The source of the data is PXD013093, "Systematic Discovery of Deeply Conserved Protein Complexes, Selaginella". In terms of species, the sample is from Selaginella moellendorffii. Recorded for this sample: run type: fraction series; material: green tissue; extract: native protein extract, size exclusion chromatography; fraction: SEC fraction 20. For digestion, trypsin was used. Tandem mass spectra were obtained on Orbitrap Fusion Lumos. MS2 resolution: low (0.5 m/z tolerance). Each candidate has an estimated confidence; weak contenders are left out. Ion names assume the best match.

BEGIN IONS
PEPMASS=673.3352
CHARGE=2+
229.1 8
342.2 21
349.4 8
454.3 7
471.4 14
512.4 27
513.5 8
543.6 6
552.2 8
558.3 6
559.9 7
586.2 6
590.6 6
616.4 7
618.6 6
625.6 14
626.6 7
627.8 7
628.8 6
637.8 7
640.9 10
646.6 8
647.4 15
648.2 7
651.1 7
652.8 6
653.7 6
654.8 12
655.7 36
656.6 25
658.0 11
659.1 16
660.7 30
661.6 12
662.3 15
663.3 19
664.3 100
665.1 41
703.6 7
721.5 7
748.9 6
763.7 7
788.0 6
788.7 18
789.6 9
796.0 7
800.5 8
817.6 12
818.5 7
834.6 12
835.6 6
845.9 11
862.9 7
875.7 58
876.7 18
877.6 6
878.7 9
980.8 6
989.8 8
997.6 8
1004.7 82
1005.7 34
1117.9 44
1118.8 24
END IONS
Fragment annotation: 349.4 = y3 +TTK, 512.4 = y4 +Y, 625.6 = y5 +I, 788.7 = y6 +Y, 875.7 = y7 +S, 1004.7 = y8 +E, 1117.9 = y9 +L, 229.1 = b2 +NN, 342.2 = b3 +L, 471.4 = b4 +E, 558.3 = b5 +S, 721.5 = b6 +Y, 834.6 = b7 +I, 997.6 = b8 +Y, 454.3 = b4-NH3, 703.6 = b6-H2O, 817.6 = b7-NH3, 664.3 = prec-H2O++, 513.5 = y4 iso1, 626.6 = y5 iso1, 789.6 = y6 iso1, 818.5 = b7-NH3 iso1, 835.6 = b7 iso1, 876.7 = y7 iso1, 1005.7 = y8 iso1, 1118.8 = y9 iso1
Peptide matches: {"NNLESYIYTTK": "confident, 99%"}
Molecular formula: C60H92N14O21
Monoisotopic mass: 1344.6561 Da
Precursor error: -0.2 ppm
Precursor neutral mass: 1344.656 Da
Order not fixed by the main ion series: T9-K11